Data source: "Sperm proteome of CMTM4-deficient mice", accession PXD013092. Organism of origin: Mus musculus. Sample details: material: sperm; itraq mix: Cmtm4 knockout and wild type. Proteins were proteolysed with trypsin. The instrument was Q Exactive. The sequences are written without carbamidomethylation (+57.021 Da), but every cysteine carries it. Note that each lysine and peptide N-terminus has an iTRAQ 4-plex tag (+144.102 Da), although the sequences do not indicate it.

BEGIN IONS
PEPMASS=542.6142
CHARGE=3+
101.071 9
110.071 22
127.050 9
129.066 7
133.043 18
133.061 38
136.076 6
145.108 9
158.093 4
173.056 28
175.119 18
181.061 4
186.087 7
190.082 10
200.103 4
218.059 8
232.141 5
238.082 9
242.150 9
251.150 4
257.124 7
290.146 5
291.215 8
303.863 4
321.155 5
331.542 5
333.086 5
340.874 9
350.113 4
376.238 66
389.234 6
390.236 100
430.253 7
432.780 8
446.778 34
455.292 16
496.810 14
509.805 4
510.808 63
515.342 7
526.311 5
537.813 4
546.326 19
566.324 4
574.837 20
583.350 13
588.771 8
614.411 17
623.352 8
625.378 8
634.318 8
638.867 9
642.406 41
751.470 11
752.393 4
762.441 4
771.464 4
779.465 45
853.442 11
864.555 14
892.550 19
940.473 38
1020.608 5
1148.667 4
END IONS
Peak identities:
- 133.061: y1+
- 190.082: y2+
- 350.113: y3+
- 430.253: b2+
- 642.406: b4+
- 779.465: b5+
- 390.236: b5++
- 892.550: b6+
- 446.778: b6++
- 1020.608: b7+
- 510.808: b7++
- 546.326: b8++
- 1148.667: b9+
- 574.837: b9++
- 638.867: b10++
- 173.056: y2-NH3+
- 333.086: y3-NH3+
- 526.311: b3-NH3+
- 625.378: b4-NH3+
- 762.441: b5-NH3+
- 537.813: b8-NH3++
- 566.324: b9-NH3++
- 515.342: a3+
- 614.411: a4+
- 751.470: a5+
- 864.555: a6+
- 129.066: int. AG
- 158.093: int. GQ-CO
- 186.087: int. GQ
- 200.103: int. QA
- 218.059: int. CG
- 242.150: int. IQ
- 251.150: int. HI
- 257.124: int. QAG
- 101.071: imm Q
- 110.071: imm H
- 133.043: imm C(cam)
- 145.108: cleaved tag
Suggested sequence: REIVHIQAGQCGN (uncertain, 50%); else REIVHLQAGQCGN (uncertain, 50%)
These differ only by I and L, which have the same mass.
Precursor neutral mass: 1624.821 Da